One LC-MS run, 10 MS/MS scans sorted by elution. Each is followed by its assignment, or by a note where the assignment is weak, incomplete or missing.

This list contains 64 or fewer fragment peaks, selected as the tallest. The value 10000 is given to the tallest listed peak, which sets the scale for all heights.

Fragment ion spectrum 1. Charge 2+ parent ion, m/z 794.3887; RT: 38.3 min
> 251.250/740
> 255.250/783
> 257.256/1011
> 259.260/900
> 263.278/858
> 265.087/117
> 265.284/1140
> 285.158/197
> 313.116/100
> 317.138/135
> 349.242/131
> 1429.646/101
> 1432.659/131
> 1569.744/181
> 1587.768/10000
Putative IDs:
- (tmtpro)-SSAAAAASSASC(cam)SR (0.60)
- other (0.40)
Observed mass: 1586.763 Da
What each peak is: precursor 1587.768

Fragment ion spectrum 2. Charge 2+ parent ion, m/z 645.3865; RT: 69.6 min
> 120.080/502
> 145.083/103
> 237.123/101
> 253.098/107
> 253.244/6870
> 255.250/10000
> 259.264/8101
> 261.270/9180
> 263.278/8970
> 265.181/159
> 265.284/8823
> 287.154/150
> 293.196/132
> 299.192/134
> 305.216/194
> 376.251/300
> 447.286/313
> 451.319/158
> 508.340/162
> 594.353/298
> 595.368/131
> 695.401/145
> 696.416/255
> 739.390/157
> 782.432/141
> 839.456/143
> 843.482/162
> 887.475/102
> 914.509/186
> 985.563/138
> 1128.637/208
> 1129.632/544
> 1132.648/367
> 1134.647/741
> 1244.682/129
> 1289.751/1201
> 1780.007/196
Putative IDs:
- (tmtpro)-AAFTSGK(tmtpro) (0.90)
Observed mass: 1288.758 Da
What each peak is: y1 451.319, y2 508.340, y3 595.368, y4 696.416, y5 843.482, y6 914.509, b1 376.251, b2 447.286, b3 594.353, b4 695.401, b5 782.432, b6 839.456, imm F 120.080

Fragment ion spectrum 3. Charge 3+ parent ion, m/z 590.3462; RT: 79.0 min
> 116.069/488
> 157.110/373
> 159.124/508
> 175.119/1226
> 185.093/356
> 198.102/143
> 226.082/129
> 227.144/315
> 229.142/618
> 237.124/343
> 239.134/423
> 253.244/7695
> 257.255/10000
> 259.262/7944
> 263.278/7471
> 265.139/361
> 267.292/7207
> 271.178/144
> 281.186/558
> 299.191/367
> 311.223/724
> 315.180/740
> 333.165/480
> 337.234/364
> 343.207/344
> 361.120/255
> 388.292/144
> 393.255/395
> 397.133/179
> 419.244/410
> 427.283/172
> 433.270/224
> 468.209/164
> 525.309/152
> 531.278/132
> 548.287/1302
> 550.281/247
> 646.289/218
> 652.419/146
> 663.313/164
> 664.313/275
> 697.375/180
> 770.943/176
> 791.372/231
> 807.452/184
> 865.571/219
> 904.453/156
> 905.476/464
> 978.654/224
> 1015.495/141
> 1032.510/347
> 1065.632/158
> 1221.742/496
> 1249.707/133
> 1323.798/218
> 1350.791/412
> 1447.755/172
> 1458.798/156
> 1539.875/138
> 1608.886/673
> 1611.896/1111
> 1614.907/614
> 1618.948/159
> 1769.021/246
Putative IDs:
- (tmtpro)-K(tmtpro)QLQDEMLR (0.90)
Observed mass: 1768.017 Da
What each peak is: y1 175.119, y3 419.244, y4 548.287, y5 663.313, y6 791.372, y7 904.453, y8 1032.510, b2 865.571, b3 978.654, b5 1221.742, b6 1350.791, y1-18 157.110, y2-17 271.178, y5-17 646.289, y8-17 1015.495, precursor 1769.021

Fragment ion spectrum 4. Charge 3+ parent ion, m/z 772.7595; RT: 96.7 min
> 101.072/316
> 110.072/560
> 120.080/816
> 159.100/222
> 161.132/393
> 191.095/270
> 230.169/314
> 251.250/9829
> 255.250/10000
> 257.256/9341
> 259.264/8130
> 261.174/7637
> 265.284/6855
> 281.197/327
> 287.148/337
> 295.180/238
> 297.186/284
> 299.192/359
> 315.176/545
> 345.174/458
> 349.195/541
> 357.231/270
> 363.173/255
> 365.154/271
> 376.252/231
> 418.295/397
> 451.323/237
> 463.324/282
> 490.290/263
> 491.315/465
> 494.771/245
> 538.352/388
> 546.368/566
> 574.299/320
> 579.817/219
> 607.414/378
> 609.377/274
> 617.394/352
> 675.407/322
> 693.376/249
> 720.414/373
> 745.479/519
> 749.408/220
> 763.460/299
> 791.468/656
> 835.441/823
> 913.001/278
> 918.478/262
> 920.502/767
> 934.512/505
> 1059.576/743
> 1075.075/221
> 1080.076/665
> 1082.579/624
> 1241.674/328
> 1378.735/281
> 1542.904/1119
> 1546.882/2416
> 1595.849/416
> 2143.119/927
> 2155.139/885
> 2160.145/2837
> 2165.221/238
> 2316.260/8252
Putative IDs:
- (tmtpro)-SVTQAEPFSLETDK(tmtpro)R (0.90)
Species: Cricetulus griseus
Observed mass: 2315.257 Da
What each peak is: y2 607.414, b2 491.315, b4 720.414, b5 791.468, b6 920.502, y5-18 934.512, a2 463.324, a5 763.460, precursor 2316.260, imm Q 101.072, imm F 120.080

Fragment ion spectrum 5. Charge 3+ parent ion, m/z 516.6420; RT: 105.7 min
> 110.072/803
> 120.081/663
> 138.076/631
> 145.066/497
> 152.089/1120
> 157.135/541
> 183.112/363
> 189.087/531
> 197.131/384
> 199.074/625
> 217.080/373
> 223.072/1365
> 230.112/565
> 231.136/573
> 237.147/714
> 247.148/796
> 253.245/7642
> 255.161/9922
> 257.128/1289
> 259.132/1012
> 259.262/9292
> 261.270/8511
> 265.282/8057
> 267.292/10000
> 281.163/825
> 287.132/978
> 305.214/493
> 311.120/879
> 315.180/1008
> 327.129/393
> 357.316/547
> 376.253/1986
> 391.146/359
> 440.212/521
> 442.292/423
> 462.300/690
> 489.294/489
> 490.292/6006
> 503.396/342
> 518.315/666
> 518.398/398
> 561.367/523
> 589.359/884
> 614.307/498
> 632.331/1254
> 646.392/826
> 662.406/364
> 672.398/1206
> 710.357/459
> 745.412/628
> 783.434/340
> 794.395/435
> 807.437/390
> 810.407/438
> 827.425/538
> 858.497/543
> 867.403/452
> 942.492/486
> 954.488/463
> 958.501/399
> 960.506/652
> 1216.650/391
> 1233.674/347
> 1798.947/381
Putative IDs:
- (tmtpro)-ANVTILDTQIR (0.90)
Observed mass: 1546.904 Da
What each peak is: y5 632.331, y6 745.412, y7 858.497, b1 376.253, b2 490.292, b3 589.359, b4-18 672.398, a2 462.300, a3 561.367, tag ion 305.214

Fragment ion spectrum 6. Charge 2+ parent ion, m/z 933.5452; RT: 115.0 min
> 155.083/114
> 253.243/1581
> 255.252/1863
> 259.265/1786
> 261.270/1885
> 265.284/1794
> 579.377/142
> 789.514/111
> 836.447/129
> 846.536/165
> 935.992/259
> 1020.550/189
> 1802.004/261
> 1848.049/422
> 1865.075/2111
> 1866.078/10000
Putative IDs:
- (tmtpro)-LSDTDLAGPLQK(tmtpro) (0.90)
Species: Cricetulus griseus
Observed mass: 1865.076 Da
What each peak is: y2 579.377, y4 789.514, y5 846.536, b7 1020.550, precursor 1866.078

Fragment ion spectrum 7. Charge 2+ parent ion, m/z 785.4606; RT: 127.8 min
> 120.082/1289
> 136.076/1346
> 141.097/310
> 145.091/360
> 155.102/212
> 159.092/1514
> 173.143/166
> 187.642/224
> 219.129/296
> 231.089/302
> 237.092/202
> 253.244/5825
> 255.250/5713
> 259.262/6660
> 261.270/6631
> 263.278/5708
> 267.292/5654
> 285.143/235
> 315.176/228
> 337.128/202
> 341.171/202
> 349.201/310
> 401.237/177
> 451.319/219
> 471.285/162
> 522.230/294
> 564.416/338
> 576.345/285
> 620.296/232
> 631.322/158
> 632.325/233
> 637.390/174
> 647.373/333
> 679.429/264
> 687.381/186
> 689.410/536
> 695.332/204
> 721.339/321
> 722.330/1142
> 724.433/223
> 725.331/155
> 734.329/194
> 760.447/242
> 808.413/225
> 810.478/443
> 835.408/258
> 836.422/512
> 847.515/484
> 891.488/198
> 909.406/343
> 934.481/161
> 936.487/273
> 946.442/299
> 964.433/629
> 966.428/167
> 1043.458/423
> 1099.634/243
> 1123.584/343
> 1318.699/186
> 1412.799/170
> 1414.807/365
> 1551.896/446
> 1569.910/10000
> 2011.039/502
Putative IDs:
- (tmtpro)-DLNLMDIK(tmtpro) (0.90)
Observed mass: 1568.907 Da
What each peak is: y1 451.319, y3 679.429, y4 810.478, b3 647.373, b4 760.447, b5 891.488, precursor 1569.910

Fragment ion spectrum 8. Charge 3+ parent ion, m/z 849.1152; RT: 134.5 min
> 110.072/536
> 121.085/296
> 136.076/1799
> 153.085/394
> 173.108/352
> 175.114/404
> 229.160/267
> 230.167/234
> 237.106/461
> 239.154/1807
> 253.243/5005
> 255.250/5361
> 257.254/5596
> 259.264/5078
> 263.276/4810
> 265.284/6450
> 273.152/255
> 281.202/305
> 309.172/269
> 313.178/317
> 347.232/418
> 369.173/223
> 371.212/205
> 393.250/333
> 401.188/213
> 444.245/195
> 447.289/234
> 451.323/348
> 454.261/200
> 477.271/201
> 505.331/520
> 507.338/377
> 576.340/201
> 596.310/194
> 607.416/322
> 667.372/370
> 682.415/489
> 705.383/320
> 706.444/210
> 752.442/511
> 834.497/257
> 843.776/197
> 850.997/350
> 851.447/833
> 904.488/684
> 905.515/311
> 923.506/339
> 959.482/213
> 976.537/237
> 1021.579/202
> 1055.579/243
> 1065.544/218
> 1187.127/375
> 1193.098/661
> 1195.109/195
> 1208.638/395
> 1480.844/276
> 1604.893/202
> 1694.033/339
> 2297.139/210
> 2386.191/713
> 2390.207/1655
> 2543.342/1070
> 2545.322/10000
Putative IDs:
- (tmtpro)-AAEEFVNVYYTTMDK(tmtpro)R (0.90)
Species: Cricetulus griseus
Observed mass: 2544.324 Da
What each peak is: y2 607.416, y6 1055.579, b2 447.289, b3 576.340, b4 705.383, b7 1065.544, precursor 2545.322, imm Y 136.076

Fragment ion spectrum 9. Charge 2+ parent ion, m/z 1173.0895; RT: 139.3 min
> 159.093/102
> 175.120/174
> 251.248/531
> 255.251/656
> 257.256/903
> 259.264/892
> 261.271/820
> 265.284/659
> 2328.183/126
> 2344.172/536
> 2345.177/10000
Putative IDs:
- (tmtpro)-DITDTSIGAYWTSAPGMVR (0.60)
- other (0.40)
Observed mass: 2344.164 Da
What each peak is: y1 175.120, precursor 2345.177, imm W 159.093

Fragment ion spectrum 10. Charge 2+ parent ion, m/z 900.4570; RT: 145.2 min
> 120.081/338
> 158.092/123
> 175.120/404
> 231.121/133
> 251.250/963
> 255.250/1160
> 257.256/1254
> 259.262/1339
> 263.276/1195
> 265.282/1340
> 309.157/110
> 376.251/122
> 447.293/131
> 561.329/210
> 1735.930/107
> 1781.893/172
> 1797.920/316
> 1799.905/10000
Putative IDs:
- (tmtpro)-AANPGC(cam)FLEDFVR (0.90)
Observed mass: 1798.899 Da
What each peak is: y1 175.120, b1 376.251, b2 447.293, b3 561.329, y1-17 158.092, precursor 1799.905, imm F 120.081

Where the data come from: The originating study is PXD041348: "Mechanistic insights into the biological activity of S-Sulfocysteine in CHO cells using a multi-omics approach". Organism of origin: Cricetulus griseus. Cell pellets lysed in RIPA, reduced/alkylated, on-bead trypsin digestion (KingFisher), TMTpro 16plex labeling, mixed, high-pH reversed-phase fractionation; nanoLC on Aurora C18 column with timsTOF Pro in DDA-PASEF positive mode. Sample conditions: run type: fraction series; strain: CHO-K1 GS; material: cells; extract: tryptic peptides, high pH reversed-phase fraction; fraction: fraction 3. The digestion used trypsin. Measured on timsTOF Pro.